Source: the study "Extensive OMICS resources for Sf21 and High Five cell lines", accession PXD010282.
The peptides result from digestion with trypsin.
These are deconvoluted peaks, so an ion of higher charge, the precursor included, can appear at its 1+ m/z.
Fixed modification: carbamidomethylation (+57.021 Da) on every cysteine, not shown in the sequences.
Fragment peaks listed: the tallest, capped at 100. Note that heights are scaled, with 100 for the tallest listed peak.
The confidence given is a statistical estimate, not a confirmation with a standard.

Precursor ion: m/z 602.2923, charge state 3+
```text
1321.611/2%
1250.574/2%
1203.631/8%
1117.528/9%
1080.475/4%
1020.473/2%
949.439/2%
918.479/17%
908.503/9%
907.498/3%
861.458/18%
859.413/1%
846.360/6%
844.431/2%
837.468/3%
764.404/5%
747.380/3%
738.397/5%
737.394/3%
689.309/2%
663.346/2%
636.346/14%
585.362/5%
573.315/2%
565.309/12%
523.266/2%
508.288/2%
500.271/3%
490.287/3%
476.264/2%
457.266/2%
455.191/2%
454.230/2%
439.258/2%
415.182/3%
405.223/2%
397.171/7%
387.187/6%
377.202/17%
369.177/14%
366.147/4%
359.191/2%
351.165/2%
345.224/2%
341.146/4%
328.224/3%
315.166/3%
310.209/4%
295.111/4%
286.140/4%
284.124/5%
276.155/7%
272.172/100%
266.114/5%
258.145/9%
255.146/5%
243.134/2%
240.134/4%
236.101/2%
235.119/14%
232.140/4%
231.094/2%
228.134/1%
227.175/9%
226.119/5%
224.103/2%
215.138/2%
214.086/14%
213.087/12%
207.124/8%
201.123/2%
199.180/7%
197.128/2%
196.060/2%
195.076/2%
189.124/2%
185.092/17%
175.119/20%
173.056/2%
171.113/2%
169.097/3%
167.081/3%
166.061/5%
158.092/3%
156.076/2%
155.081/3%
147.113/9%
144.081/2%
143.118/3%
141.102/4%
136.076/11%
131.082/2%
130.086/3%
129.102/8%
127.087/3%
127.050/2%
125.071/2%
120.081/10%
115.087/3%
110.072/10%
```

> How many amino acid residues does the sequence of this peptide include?
It has 18 residues.

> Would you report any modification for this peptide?
No, none to report.

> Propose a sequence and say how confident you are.
DPAGLPHPAGGGDLYDPR, very high, 99%

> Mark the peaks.
- 110.072: imm H
- 136.076: imm Y
- 158.092: y1-NH3
- 175.119: y1
- 185.092: a2
- 195.076: b2-H2O
- 213.087: b2
- 226.119: internal-PAG
- 255.146: y2-NH3
- 266.114: b3-H2O
- 272.172: y2
- 284.124: b3
- 286.140: internal-GDL
- 341.146: b4
- 405.223: internal-GLPH
- 454.230: b5
- 455.191: internal-PAGGGD
- 573.315: internal-PAGLPH
- 663.346: y5
- 949.439: y9
- 1020.473: y10
- 1117.528: y11

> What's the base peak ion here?
It is y2 at m/z 272.172: the last 2 residues (PR), charge 1+.

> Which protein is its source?
Bifunctional 3'-phosphoadenosine 5'-phosphosulfate synthase isoform X1 (LOC118282358, A0A9R0DL78, Spodoptera frugiperda), residues 535 to 552 (shared; other genes: 1).